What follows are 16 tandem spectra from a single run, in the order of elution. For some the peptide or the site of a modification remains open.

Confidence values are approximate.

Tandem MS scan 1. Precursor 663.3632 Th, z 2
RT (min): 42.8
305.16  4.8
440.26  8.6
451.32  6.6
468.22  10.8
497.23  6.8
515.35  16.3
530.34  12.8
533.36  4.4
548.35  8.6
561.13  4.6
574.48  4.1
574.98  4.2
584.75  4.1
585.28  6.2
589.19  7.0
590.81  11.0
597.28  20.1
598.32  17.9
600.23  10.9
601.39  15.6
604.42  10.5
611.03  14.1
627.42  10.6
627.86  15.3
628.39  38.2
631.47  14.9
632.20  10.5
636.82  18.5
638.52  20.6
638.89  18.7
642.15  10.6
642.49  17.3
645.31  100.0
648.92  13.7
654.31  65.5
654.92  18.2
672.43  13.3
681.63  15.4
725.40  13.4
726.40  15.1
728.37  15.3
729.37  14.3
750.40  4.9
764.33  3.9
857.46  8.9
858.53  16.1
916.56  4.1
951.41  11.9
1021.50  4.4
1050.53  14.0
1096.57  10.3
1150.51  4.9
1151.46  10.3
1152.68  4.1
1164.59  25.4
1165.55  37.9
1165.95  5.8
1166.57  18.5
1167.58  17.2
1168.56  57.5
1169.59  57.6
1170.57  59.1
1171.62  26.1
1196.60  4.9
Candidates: {"(tmtpro)-YEQPGAVTR at M+1": 0.45}
Ions assigned: 654.31 = p-H2O^2+, 597.28 = b2, 728.37 = y7, 725.40 = b3, 600.23 = y6, 468.22 = b1, 857.46 = y8, 440.26 = a1, 1150.51 = b8, 1021.50 = a7

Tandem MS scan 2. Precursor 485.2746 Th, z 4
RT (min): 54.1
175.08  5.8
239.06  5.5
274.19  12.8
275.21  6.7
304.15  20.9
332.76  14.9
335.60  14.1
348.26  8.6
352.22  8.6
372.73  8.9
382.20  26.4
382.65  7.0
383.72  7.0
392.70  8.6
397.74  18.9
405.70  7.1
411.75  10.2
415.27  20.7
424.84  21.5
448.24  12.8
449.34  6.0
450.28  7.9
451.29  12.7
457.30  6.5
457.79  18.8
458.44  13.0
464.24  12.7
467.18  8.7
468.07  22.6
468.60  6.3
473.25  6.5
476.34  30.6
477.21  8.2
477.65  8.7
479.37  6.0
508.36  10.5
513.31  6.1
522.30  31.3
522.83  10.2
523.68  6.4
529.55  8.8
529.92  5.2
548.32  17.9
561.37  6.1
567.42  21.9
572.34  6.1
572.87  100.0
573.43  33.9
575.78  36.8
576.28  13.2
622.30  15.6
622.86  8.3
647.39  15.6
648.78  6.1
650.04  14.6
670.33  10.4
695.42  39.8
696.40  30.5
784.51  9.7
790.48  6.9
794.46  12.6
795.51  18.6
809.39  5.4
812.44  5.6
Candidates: {"(tmtpro)-ENFQVHADALGK(tmtpro) at M+1": 0.40}
Ions assigned: 695.42 = b3 or y10^2+, 548.32 = b2, 622.30 = y9^2+, 650.04 = b9-H2O^2+, 451.29 = y1, 464.24 = y10^3+, 508.36 = y2 or y7^2+, 790.48 = y5-NH3

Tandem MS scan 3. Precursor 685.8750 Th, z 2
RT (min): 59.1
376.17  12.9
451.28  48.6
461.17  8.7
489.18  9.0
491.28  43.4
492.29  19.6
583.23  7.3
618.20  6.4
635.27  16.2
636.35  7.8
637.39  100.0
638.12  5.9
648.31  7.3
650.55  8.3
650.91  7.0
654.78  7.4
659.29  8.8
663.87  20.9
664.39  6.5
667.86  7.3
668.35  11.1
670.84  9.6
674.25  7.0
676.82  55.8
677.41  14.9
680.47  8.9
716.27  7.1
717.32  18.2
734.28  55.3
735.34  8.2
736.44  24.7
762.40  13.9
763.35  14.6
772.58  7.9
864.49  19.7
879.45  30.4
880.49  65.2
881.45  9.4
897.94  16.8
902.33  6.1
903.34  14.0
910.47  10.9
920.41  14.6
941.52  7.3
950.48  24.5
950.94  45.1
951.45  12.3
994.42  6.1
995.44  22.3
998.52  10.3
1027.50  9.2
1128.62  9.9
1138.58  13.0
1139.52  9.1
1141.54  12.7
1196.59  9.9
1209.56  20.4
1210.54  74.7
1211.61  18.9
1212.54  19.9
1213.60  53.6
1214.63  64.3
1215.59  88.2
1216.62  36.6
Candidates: {"(tmtpro)-ADSIAFGTAGR at M+1": 0.50}
Ions assigned: 676.82 = p-H2O^2+, 491.28 = b2, 879.45 = y9, 492.29 = b2 iso1, 762.40 = b5, 1138.58 = b9, 376.17 = b1, 1139.52 = b9 iso1, 461.17 = y5, 994.42 = y10

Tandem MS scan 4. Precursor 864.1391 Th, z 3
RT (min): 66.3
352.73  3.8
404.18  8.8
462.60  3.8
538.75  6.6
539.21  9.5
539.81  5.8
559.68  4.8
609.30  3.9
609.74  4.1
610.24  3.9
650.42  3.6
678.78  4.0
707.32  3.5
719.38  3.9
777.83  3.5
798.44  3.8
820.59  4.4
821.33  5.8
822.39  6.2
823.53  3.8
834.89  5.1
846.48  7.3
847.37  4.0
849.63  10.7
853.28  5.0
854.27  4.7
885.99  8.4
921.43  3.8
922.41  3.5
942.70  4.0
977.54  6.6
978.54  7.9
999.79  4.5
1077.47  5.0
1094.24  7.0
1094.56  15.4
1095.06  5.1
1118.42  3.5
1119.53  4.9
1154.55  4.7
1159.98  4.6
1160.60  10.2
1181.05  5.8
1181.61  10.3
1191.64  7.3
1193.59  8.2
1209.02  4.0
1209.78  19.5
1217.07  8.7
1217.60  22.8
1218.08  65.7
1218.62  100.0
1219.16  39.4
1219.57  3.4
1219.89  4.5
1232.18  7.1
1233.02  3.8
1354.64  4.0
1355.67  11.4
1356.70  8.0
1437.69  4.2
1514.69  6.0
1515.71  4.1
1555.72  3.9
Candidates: {"(tmtpro)-VTSNDTLTVYDVSGEK(tmtpro)PR at M+1": 0.90, "(tmtpro)-VTSN(deam)DTLTVYDVSGEK(tmtpro)PR": 0.05}
The 1 Da shift has two readings: isotope or deamidation.
Share of listed intensity explained: 15%
Bond coverage: 10 of 17
Ions assigned for the leading candidate: 1217.60 = b9-H2O, 539.21 = y7^2+, 404.18 = b1, 1191.64 = y8, 977.54 = y6, 821.33 = b5, 1119.53 = b8-NH3, 999.79 = y15^2+, 942.70 = y14^2+, 1354.64 = y9, 352.73 = y3^2+, 777.83 = y11^2+

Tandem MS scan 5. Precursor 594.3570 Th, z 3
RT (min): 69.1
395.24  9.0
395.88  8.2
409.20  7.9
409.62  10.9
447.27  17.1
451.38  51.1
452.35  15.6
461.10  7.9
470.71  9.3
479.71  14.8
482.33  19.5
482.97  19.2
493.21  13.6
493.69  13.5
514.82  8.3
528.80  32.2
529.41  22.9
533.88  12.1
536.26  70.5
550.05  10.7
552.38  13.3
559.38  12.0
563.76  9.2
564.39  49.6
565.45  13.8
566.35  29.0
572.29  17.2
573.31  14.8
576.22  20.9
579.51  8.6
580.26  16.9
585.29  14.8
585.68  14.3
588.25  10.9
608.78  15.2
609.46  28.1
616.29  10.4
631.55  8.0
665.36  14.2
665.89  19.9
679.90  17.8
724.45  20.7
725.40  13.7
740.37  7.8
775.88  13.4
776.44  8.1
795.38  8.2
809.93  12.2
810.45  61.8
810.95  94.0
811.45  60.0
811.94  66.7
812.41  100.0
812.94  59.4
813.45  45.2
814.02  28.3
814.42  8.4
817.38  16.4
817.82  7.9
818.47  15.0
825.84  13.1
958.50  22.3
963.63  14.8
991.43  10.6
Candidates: {"(tmtpro)-RGWIPAAC(cam)LK(tmtpro) at M+1": 0.99}
Share of listed intensity explained: 22%
Bond coverage: 6 of 9
Ions assigned: 451.38 = y1, 564.39 = y2, 528.80 = b7^2+, 724.45 = y3, 482.33 = y6^2+, 817.38 = b4, 452.35 = y1 iso1, 608.78 = b8^2+, 963.63 = y6, 665.36 = b9^2+, 565.45 = y2 iso1, 493.21 = b6^2+, 588.25 = p-H2O^3+, 795.38 = y4, 461.10 = b1, 409.20 = b4^2+

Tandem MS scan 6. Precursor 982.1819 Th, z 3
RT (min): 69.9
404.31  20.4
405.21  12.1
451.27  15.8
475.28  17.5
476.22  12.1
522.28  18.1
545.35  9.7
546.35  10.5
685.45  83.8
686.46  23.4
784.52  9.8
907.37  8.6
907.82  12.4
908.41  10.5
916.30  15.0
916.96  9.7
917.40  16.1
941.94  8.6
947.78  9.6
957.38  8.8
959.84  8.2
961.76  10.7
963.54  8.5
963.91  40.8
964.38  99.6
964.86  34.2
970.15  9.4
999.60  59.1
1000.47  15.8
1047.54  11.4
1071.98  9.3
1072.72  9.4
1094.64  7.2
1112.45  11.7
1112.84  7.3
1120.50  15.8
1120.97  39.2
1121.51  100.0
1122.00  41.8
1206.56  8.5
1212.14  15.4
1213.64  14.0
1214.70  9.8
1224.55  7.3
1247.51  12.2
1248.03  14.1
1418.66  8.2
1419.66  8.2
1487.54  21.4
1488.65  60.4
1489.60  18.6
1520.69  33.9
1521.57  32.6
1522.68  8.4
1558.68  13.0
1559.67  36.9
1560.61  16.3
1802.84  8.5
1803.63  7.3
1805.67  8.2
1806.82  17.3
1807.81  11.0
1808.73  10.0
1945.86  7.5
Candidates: {"(tmtpro)-NTSNGENVGGDGNPITIGGTVYAK(tmtpro) at M+1": 0.65, "(tmtpro)-NTSN(deam)GENVGGDGNPITIGGTVYAK(tmtpro)": 0.20}
The 1 Da shift has two readings: isotope or deamidation.
Ions assigned for the leading candidate: 964.38 = b17-H2O^2+, 685.45 = y3, 999.60 = y7, 1120.97 = b21-H2O^2+, 1520.69 = b13, 1521.57 = b13 iso1, 686.46 = y3 iso1, 522.28 = y2, 1120.50 = b8, 451.27 = y1, 1000.47 = y7 iso1, 916.30 = b16^2+, 1213.64 = y9, 1247.51 = b23^2+, 1214.70 = y9 iso1, 784.52 = y4, 907.37 = b6, 1206.56 = a10, 1112.84 = y8, 1094.64 = y8-H2O

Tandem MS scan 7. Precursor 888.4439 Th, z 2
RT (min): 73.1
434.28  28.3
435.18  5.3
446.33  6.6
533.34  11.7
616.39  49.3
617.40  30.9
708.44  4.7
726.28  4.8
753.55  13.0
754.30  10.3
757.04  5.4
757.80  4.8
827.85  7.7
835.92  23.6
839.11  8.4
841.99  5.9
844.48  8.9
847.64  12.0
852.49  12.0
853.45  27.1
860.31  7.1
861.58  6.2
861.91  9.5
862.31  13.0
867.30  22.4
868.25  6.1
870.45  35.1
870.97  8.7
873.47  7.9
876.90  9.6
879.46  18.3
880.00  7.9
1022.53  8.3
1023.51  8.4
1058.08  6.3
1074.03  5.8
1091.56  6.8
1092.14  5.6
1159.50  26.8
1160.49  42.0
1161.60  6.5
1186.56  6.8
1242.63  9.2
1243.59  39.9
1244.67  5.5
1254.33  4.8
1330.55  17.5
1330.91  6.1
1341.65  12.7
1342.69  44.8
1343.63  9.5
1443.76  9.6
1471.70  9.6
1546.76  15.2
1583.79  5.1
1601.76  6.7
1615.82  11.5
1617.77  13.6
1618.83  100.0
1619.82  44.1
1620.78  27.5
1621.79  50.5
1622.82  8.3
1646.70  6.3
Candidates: {"(tmtpro)-EVGYMC(cam)DAVLSAR at M+1": 0.60}
Ions assigned: 616.39 = y6, 434.28 = b1, 1159.50 = b7, 753.55 = b4, 1341.65 = y12, 533.34 = b2, 1242.63 = y11, 1022.53 = y9, 873.47 = y8-H2O, 446.33 = y4, 435.18 = b1 iso1, 1583.79 = b12-NH3

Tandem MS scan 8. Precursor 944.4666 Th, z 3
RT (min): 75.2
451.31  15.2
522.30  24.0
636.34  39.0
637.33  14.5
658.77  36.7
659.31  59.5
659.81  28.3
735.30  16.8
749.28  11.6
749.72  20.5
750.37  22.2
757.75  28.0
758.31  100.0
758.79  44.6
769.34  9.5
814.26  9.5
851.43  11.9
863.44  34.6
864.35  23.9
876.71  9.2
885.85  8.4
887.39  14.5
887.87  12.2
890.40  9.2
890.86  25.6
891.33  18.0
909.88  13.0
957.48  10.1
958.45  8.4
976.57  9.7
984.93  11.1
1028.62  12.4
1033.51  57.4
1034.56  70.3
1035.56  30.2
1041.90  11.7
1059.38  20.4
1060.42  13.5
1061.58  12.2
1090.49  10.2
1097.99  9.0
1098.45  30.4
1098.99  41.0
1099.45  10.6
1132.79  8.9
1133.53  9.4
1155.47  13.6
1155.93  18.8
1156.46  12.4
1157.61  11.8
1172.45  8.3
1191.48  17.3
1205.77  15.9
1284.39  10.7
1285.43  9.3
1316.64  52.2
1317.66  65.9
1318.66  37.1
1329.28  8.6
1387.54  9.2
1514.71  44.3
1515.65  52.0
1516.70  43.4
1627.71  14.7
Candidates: {"(tmtpro)-SETFSTAEDNQPSVGIQVFQGER at M+1": 0.85, "(tmtpro)-SETFSTAEDN(deam)QPSVGIQVFQGER": 0.10}
The 1 Da shift has two readings: isotope or deamidation.
Share of listed intensity explained: 40%
Bond coverage: 10 of 22
Ions assigned for the leading candidate: 758.31 = b11^2+, 659.31 = y12^2+, 1033.51 = y9, 1316.64 = y12, 1515.65 = b11 iso1, 1514.71 = b11, 636.34 = y5, 863.44 = y7, 1098.45 = b18^2+, 864.35 = y7 iso1, 1155.93 = y21^2+, 735.30 = y6, 637.33 = y5 iso1, 1028.62 = b7, 957.48 = b6, 976.57 = y8, 769.34 = b4, 890.40 = b14-H2O^2+

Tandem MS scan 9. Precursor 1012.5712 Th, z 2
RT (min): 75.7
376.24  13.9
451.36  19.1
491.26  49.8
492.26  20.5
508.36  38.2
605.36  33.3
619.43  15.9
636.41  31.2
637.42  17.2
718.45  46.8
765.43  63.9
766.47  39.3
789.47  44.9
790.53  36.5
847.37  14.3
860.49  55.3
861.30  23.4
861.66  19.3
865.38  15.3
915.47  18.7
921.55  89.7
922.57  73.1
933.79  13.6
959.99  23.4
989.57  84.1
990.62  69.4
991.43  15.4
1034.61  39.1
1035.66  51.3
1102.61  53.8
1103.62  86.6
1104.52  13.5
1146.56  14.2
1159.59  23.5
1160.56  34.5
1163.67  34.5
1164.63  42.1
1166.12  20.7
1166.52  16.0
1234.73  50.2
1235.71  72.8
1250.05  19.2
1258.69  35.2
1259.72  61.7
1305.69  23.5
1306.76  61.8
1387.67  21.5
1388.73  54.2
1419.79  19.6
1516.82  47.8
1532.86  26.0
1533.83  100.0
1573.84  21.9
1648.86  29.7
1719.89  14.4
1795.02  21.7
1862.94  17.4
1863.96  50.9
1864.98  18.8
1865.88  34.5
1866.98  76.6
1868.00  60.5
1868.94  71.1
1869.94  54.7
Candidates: {"(tmtpro)-ADNLAAELGVEQGK(tmtpro) at M+1": 0.85, "(tmtpro)-ADNLAAELGVEQ(deam)GK(tmtpro)": 0.10}
The 1 Da shift has two readings: isotope or deamidation.
Share of listed intensity explained: 41%
Bond coverage: 13 of 13
Ions assigned for the leading candidate: 921.55 = y6, 989.57 = b7, 765.43 = y4, 860.49 = b6, 1102.61 = b8, 1234.73 = y9, 491.26 = b2, 718.45 = b4, 789.47 = b5, 766.47 = y4 iso1, 1034.61 = y7, 508.36 = y2, 1258.69 = b10, 1163.67 = y8, 605.36 = b3, 636.41 = y3, 1532.86 = y12, 1159.59 = b9, 1305.69 = y10, 861.30 = b6 iso1, 1387.67 = b11, 492.26 = b2 iso1, 451.36 = y1, 637.42 = y3 iso1, 619.43 = y3-NH3, 1146.56 = y8-NH3, 376.24 = b1

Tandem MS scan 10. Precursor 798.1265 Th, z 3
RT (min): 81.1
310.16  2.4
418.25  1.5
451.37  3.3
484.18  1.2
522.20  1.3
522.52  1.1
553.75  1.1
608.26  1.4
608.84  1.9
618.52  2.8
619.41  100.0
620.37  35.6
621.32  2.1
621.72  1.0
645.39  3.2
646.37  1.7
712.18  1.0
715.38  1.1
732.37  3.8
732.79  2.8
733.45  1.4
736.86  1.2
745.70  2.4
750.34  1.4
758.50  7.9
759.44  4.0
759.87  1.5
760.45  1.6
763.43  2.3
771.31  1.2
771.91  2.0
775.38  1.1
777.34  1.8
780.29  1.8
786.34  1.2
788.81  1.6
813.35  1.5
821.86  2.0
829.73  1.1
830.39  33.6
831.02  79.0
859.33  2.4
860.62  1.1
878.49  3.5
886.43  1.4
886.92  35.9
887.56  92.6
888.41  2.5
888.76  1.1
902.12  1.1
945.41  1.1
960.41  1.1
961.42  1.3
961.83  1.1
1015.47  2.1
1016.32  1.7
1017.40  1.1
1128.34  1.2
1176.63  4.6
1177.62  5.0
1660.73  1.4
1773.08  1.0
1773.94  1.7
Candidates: {"(tmtpro)-LGAVITTTDPEDAALPAK(tmtpro) at M+1": 0.99}
Share of listed intensity explained: 48%
Bond coverage: 6 of 17
Ions assigned: 619.41 = y3, 886.92 = b15^2+, 620.37 = y3 iso1, 830.39 = b14^2+, 758.50 = b5, 1176.63 = b9, 732.37 = y4, 451.37 = y1, 645.39 = b4, 310.16 = y3^2+, 646.37 = b4 iso1

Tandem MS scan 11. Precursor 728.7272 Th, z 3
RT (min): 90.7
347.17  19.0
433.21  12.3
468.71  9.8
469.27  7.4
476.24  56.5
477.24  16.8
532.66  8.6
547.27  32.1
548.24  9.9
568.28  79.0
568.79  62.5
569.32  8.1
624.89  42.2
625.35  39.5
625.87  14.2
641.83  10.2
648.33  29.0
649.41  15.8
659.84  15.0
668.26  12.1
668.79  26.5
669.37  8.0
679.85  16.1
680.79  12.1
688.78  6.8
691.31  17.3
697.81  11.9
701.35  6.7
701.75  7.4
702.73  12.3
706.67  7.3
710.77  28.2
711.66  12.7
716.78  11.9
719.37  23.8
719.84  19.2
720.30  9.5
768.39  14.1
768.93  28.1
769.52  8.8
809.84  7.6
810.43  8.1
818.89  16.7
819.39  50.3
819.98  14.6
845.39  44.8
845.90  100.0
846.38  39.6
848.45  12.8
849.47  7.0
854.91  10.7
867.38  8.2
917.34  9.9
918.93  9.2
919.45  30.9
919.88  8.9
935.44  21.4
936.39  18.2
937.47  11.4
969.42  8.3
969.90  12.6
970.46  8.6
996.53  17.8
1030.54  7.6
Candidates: {"(tmtpro)-QTLAFAQALSEATAETAR at M+1": 0.99}
Share of listed intensity explained: 43%
Bond coverage: 9 of 17
Ions assigned: 568.28 = b8^2+, 476.24 = y4, 819.39 = b13^2+, 845.39 = b14-H2O^2+, 625.35 = b9^2+, 547.27 = y5, 919.45 = b15^2+, 648.33 = y6, 719.37 = y7, 935.44 = y9, 347.17 = y3, 477.24 = y4 iso1, 649.41 = y6 iso1, 768.39 = b12^2+, 848.45 = y8, 854.91 = b14^2+, 548.24 = y5 iso1, 468.71 = y9^2+ or b6^2+, 969.42 = b16^2+, 1030.54 = y10-H2O, 809.84 = b13-H2O^2+, 849.47 = y8 iso1

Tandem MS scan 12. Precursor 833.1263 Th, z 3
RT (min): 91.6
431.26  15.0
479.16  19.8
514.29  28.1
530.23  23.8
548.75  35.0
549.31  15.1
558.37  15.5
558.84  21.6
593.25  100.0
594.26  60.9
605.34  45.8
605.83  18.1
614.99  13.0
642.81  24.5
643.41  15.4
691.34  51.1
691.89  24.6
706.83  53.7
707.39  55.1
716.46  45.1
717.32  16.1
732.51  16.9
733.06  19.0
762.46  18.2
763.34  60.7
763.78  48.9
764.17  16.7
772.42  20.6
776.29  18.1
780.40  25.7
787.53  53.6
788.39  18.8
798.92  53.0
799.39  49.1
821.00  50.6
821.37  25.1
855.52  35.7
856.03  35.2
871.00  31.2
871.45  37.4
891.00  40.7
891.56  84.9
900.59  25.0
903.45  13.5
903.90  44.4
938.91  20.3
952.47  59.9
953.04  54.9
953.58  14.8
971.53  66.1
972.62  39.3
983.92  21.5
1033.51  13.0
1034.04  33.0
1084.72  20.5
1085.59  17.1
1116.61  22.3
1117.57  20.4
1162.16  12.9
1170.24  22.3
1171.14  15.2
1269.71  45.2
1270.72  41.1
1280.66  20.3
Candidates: {"(tmtpro)-TVADAHGASLGQIALAWVQQR at M+1": 0.99}
Share of listed intensity explained: 44%
Bond coverage: 13 of 20
Ions assigned: 971.53 = y8, 763.34 = b13^2+, 706.83 = b12^2+, 787.53 = y6, 798.92 = b14^2+, 691.34 = b4, 1269.71 = y11, 716.46 = y5, 903.90 = y17^2+, 1270.72 = y11 iso1, 891.00 = b16^2+, 972.62 = y8 iso1, 855.52 = b15^2+, 1034.04 = b18^2+, 514.29 = b8^2+, 900.59 = y7, 691.89 = y12^2+, 642.81 = b11^2+, 530.23 = y4, 983.92 = b17^2+, 1084.72 = y9, 788.39 = y6 iso1, 762.46 = b5, 1085.59 = y9 iso1, 717.32 = y5 iso1, 431.26 = y3

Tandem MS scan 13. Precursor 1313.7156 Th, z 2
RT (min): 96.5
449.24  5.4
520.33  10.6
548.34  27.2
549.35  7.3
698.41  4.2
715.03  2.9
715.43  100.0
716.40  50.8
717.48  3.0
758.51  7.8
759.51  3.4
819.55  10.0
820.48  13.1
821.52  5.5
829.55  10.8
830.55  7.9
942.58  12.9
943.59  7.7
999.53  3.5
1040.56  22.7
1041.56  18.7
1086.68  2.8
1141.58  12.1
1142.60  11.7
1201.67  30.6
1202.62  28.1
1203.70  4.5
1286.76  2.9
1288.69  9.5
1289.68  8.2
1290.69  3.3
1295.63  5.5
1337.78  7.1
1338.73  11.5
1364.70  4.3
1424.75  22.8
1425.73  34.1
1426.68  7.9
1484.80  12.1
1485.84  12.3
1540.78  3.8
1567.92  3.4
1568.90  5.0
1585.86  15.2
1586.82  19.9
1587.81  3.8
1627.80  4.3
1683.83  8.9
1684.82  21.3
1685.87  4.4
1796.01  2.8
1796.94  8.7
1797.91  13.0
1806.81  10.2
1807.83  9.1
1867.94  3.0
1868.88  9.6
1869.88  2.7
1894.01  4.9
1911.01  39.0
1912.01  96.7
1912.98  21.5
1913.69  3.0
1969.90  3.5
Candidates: {"(tmtpro)-SGVPLALGSDSPVTPLDPWGTVR at M+1": 0.99}
Share of listed intensity explained: 58%
Bond coverage: 13 of 22
Ions assigned: 715.43 = y6, 716.40 = y6 iso1, 1911.01 = b17, 1201.67 = b10, 1202.62 = b10 iso1, 548.34 = b3, 1424.75 = y13, 1040.56 = y9, 1041.56 = y9 iso1, 1585.86 = b14, 942.58 = b7, 1485.84 = b13 iso1, 1484.80 = b13, 1141.58 = y10, 829.55 = b6, 520.33 = a3, 1288.69 = b11, 1683.83 = y16, 1796.94 = y17, 1289.68 = b11 iso1, 758.51 = b5, 549.35 = b3 iso1, 1337.78 = y12, 449.24 = b2, 1894.01 = b17-NH3, 698.41 = y6-NH3, 999.53 = b8, 759.51 = b5 iso1, 1567.92 = b14-H2O, 1867.94 = y18, 1086.68 = b9, 1796.01 = b16

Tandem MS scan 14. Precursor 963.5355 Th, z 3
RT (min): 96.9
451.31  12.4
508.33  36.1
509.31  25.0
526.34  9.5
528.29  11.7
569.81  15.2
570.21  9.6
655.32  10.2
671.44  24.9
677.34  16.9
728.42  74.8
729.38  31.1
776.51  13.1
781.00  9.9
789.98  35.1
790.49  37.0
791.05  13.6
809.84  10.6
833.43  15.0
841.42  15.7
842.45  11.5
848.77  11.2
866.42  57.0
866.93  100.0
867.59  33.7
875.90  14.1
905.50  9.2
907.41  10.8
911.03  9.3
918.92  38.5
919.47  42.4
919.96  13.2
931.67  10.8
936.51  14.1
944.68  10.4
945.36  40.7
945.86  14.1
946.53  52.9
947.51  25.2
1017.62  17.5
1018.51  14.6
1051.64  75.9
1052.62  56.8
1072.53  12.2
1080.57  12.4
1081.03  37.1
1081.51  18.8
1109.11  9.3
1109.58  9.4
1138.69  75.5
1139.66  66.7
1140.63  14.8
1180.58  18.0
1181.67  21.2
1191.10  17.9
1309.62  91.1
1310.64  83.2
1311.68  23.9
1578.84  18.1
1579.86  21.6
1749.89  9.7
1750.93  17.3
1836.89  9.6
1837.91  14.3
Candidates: {"(tmtpro)-DSAVVGIAYEPETLSPLLGYGK(tmtpro) at M+1": 0.99}
Share of listed intensity explained: 67%
Bond coverage: 14 of 21
Ions assigned: 1309.62 = b10, 1310.64 = b10 iso1, 1051.64 = y7, 1138.69 = y8, 728.42 = y4, 1139.66 = y8 iso1, 866.42 = b14-H2O^2+, 1052.62 = y7 iso1, 946.53 = b7, 919.47 = b15^2+, 1081.03 = b18^2+, 508.33 = y2, 789.98 = y12^2+, 729.38 = y4 iso1, 947.51 = b7 iso1, 671.44 = y3, 1579.86 = y12 iso1, 1181.67 = b20-H2O^2+, 1578.84 = y12, 1180.58 = b9, 1191.10 = y20^2+ or b20^2+, 1017.62 = b8, 677.34 = b4, 841.42 = y5, 569.81 = y8^2+, 833.43 = b6, 875.90 = b14^2+, 776.51 = b5, 451.31 = y1, 655.32 = b10^2+, 781.00 = y12-H2O^2+, 1749.89 = b14, 1836.89 = b15, 526.34 = y7^2+, 1109.58 = b19^2+

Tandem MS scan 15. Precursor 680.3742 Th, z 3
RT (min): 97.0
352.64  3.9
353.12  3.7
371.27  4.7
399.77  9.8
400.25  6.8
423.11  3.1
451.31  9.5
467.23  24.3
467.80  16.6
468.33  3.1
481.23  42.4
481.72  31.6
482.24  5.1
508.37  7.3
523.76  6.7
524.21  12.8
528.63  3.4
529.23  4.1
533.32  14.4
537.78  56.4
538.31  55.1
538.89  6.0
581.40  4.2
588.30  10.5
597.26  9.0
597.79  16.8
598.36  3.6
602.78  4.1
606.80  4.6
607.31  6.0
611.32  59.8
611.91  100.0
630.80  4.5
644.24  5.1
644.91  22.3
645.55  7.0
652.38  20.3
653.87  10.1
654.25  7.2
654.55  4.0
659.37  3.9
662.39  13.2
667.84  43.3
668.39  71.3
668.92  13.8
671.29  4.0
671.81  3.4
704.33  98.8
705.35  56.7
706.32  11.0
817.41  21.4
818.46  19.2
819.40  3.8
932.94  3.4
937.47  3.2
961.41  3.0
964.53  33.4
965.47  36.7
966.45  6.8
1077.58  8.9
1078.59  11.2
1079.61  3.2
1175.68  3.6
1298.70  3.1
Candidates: {"(tmtpro)-LHADGYLFLPGFLDR at M+1": 0.99}
Share of listed intensity explained: 42%
Bond coverage: 7 of 14
Ions assigned: 704.33 = y6, 611.32 = b8^2+, 705.35 = y6 iso1, 537.78 = b7^2+, 667.84 = b9^2+, 481.23 = b6^2+, 964.53 = y8, 817.41 = y7, 533.32 = y4-NH3, 399.77 = b5^2+, 1077.58 = y9, 607.31 = y5, 371.27 = b4^2+, 352.64 = y6^2+, 961.41 = b6

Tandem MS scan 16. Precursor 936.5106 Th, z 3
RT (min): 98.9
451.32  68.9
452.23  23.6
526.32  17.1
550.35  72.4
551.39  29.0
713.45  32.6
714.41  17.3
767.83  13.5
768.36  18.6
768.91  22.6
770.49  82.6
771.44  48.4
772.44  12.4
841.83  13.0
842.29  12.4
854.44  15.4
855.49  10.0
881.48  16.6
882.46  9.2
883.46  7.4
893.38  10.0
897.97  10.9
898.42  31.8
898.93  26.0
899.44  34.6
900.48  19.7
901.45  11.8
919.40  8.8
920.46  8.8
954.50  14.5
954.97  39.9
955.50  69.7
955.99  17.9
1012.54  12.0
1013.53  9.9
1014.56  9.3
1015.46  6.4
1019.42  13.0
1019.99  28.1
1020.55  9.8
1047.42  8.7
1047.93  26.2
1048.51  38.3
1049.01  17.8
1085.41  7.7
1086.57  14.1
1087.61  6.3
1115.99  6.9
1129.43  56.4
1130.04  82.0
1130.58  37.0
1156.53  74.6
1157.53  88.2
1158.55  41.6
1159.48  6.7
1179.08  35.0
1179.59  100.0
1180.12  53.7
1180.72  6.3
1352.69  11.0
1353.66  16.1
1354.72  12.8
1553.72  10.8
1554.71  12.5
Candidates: {"(tmtpro)-SYAEVC(cam)AAPVTVELIEGYVK(tmtpro) at M+1": 0.99}
Share of listed intensity explained: 49%
Bond coverage: 12 of 19
Ions assigned: 770.49 = y4, 1156.53 = b8, 550.35 = y2, 451.32 = y1, 1129.43 = b18^2+, 771.44 = y4 iso1, 954.97 = b15^2+, 1179.08 = b19^2+, 899.44 = y5, 713.45 = y3, 898.42 = b14^2+, 551.39 = y2 iso1, 1047.93 = b17^2+, 452.23 = y1 iso1, 900.48 = y5 iso1, 714.41 = y3 iso1, 881.48 = y5-H2O, 1353.66 = y9, 854.44 = b5, 841.83 = b13^2+, 1019.42 = b16^2+, 1354.72 = y9 iso1, 1012.54 = y6, 1352.69 = b10, 855.49 = b5 iso1, 1013.53 = y6 iso1, 1085.41 = b7

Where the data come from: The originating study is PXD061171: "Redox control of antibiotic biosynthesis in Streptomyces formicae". The sample is from Streptomyces formicae. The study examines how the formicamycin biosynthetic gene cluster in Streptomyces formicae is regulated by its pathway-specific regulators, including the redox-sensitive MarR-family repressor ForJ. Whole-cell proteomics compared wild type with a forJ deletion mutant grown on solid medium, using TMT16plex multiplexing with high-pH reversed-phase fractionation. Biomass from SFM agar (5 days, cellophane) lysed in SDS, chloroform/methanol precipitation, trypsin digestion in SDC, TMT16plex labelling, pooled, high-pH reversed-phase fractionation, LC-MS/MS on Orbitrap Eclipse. Recorded for this sample: material: whole-cell biomass; medium: SFM agar; time: 5 days growth. The sample was digested using trypsin. Instrument and fragmentation method: Orbitrap Eclipse, CID. The fragment scans are low resolution (about ±0.5 m/z).